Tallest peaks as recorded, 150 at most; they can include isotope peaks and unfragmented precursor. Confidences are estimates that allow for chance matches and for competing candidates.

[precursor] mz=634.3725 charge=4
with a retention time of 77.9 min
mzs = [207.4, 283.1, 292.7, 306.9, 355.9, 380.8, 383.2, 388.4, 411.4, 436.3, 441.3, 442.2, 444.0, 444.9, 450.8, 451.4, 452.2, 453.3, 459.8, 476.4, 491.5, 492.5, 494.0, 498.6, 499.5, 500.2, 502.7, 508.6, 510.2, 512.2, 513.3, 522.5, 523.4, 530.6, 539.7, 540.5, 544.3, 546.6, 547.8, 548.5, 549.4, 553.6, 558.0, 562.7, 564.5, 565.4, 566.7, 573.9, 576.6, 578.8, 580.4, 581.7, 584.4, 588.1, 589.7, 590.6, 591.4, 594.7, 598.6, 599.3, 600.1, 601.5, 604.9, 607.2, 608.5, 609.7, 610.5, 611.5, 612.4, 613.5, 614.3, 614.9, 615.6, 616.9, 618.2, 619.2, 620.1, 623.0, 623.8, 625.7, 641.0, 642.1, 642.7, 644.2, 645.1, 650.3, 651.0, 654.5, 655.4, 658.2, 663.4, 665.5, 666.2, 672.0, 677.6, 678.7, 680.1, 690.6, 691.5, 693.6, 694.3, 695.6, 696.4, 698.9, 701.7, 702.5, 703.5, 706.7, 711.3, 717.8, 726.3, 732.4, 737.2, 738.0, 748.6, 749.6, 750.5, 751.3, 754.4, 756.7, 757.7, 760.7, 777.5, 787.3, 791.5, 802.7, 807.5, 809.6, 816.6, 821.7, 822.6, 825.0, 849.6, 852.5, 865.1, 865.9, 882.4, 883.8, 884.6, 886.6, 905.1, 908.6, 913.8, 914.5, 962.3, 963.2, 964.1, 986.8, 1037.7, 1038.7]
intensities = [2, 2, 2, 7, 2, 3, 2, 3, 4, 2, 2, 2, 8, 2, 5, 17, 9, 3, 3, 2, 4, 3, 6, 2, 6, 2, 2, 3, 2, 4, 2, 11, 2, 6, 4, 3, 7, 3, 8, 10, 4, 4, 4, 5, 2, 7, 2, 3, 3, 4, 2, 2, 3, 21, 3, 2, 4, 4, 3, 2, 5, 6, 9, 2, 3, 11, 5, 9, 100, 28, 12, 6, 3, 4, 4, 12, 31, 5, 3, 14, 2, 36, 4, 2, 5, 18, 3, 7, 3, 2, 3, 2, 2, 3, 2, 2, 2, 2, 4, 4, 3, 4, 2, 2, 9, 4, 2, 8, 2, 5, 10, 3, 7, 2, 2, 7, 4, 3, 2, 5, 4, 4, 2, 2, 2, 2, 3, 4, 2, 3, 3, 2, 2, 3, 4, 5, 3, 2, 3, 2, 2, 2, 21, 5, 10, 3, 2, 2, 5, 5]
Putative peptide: (tmtpro)-HGLPPSETIAIVEHINAK(tmtpro) - 0.99
Modified residues: a TMTpro tag on the N-terminus and a TMTpro tag on K18; Chemical formula: C102[13C]14H190N26[15N]4O32; Calculated monoisotopic mass: 2533.4514 Da; Error: +3.8 ppm; Intensity explained: 35%; From protein: Pyridoxal phosphate homeostasis protein (PLPBP, O94903); Residues: 154-171; Residues the ladder does not order: H1-L3, P5-T8, A10-E13, I15-N16
Marked peaks:
* 451.4 = y1
* 522.5 = y2
* 749.6 = y4
* 444.0 = y5^2+
* 650.3 = y9^2+
* 706.7 = y10^2+
* 913.8 = y14^2+
* 962.3 = y15^2+
* 642.1 = y15^3+
* 612.4 = b3
* 619.2 = b9^2+
* 609.7 = y14^3+ or b9-18^2+
* 523.4 = y2 M+1
* 613.5 = b3 M+1
* 750.5 = y4 M+1

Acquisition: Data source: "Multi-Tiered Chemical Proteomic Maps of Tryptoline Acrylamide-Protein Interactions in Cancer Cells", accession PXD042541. The sample under study is from Homo sapiens. The sample: strain: Ramos; material: cells. The protease here was trypsin. Fragmentation: CID. MS2 resolution: low (0.5 m/z tolerance).